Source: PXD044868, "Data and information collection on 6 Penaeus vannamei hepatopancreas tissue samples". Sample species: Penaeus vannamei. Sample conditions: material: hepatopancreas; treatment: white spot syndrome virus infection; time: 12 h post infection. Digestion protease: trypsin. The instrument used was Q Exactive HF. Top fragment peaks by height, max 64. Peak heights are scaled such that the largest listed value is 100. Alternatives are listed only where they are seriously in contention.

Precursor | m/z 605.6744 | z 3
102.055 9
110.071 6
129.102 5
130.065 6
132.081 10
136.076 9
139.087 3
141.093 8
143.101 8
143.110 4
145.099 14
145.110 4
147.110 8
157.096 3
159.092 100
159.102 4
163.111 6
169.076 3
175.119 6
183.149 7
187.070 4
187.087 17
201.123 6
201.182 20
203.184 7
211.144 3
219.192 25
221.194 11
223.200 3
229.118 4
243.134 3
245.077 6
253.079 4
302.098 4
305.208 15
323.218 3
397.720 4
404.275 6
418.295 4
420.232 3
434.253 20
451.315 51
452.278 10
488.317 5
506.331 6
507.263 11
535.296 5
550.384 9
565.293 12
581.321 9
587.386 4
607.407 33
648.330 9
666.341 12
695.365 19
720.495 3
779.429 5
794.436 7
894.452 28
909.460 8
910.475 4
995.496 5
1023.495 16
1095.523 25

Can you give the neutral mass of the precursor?
Multiplying (m/z − 1.00728) by 3 gives a neutral mass of 1814.001 Da.

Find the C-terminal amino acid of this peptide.
K = lysine.

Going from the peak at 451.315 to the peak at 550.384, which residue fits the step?
The interval measures 99.069 and matches valine (V), residue mass 99.068.

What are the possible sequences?
(itraq8)-FENVDADIGVK(itraq8)
Certainty: almost certain, 99%

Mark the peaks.
102.055 -> imm E; 302.098 -> DAD internal; 451.315 -> y1; 452.278 -> b1; 550.384 -> y2; 581.321 -> b2; 607.407 -> y3; 695.365 -> b3; 720.495 -> y4; 794.436 -> b4; 909.460 -> b5; 1095.523 -> b7

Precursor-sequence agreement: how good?
The theoretical m/z is 605.6751, which gives an error of -1.2 ppm.